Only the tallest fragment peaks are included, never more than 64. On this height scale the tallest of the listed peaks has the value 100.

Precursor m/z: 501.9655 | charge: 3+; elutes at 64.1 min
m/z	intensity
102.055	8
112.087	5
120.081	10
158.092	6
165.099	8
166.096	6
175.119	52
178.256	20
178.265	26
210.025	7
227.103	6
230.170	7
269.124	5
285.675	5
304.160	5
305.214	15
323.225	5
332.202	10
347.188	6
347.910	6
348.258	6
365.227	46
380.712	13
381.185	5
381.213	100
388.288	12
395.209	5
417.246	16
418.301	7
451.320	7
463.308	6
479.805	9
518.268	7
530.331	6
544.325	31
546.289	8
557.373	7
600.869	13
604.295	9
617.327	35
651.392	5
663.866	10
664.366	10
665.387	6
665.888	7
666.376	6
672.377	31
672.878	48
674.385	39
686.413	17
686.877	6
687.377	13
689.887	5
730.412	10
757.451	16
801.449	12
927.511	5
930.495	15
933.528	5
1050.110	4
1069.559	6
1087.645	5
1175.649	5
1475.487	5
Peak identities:
102.055  imm. E
112.087  imm. R-NH3
158.092  y1-NH3
175.119  y1
304.160  y2
305.214  tag ion
417.246  y3
418.301  b1
479.805  b6²⁺
544.325  b7²⁺
546.289  y4
557.373  b2-NH3
600.869  b8²⁺
617.327  y5
665.387  b9²⁺
665.888  b9²⁺+i
686.413  b3-NH3
730.412  y6
757.451  b4-NH3
801.449  y7
930.495  y8
1069.559  y9-NH3
1087.645  b7
Top hit: [TMTpro]-LREAIAELER
Probability correct: 0.99
Close rivals: none
Modified residues: a TMTpro tag on the N-terminus | Chemical formula: C59[13C]7H115N17[15N]2O20 | Precursor error: +0.4 ppm | Explained intensity: 36% | Species: Mus musculus | Order not shown by the fragments: none

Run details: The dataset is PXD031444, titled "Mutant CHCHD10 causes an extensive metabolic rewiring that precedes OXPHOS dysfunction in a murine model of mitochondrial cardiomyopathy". Biological source: Mus musculus. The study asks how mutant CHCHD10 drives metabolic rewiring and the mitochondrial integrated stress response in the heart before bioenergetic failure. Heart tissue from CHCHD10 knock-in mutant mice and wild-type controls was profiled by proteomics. The proteins underwent trypsin digestion. Spectra were acquired by HCD fragmentation; the instrument was Orbitrap Fusion Lumos.